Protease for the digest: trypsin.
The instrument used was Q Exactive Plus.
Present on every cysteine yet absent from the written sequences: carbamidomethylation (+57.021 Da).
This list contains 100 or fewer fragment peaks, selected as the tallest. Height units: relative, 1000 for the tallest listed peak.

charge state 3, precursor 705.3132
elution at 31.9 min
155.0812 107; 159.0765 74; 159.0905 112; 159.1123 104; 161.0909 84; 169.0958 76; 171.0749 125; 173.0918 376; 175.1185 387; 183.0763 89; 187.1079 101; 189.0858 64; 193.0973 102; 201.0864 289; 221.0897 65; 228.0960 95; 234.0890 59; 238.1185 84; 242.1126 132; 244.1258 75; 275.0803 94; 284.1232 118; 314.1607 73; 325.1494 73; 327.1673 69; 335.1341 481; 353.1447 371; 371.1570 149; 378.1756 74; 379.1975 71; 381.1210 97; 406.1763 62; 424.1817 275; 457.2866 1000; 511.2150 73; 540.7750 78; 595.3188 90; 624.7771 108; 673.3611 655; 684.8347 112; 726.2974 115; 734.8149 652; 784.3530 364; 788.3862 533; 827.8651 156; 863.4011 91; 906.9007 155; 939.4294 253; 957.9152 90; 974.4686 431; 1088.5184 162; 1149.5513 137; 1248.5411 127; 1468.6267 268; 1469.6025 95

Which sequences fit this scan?
1. EATSASVGYCNWDSEPGKR	very high, 99%

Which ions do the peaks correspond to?
155.08 int. PG, 159.08 int. SA, 159.09 W immonium, 159.11 int. SV-28, 161.09 int. TS-28, 169.10 int. SV-18, 171.07 int. TS-18, 173.09 a2, 175.12 y1, 183.08 b2-18, 187.11 int. SV, 189.09 int. TS, 193.10 int. GY-28, 201.09 b2, 221.09 int. GY, 275.08 int. CN, 284.12 b3-18, 371.16 b4-18, 381.12 int. GYC, 457.29 y4, 624.78 y10^2+, 673.36 y6, 726.30 y12-17^2+, 734.81 y12^2+, 784.35 y13^2+, 788.39 y7, 827.87 y14^2+, 906.90 y16^2+, 974.47 y8, 1088.52 y9, 1248.54 y10, 1468.63 y12

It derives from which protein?
AMP-binding enzyme (TGGT1_224890, S7UW69), residues 580 to 598.